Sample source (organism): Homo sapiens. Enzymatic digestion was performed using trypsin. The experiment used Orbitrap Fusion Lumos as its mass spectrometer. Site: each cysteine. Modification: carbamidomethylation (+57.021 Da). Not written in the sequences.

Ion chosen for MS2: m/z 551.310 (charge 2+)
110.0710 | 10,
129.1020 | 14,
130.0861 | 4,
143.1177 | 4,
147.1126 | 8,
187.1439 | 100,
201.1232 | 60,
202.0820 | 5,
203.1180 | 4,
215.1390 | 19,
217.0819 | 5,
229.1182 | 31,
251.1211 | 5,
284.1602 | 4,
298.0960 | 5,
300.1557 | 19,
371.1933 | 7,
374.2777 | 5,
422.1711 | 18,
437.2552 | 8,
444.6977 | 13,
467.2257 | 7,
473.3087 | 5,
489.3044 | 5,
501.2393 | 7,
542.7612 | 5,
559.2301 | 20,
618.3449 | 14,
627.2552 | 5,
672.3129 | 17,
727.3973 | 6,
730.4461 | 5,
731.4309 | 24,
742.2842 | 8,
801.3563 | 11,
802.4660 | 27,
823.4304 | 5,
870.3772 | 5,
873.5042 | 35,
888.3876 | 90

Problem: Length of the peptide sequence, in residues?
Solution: Number of residues: 10.

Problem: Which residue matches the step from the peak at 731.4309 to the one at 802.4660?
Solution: Gap: 71.0351 | Match: alanine (A) | Residue mass: 71.0371

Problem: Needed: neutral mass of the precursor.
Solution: It comes to 1100.605 Da, via (m/z − 1.00728) × 2.

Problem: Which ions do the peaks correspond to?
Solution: 147.1126 = y1 +K | 374.2777 = y3 +KV | 489.3044 = y4 +D | 618.3449 = y5 +E | 731.4309 = y6 +L | 802.4660 = y7 +A | 873.5042 = y8 +A | 437.2552 = y8 2+ | 229.1182 = b2 +DL | 300.1557 = b3 +A | 371.1933 = b4 +A | 129.1020 = y1-H2O | 130.0861 = y1-NH3 | 201.1232 = a2

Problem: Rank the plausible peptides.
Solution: DLAALEDKVK - very high

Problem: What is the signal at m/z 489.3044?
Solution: m/z 489.3044 = y4; the last 4 residues (DKVK), charge 1+.

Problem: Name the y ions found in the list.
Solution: y1, y3, y4, y5, y6, y7 and y8.

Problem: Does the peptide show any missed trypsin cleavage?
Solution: The chain stayed uncut after K8, which makes 1.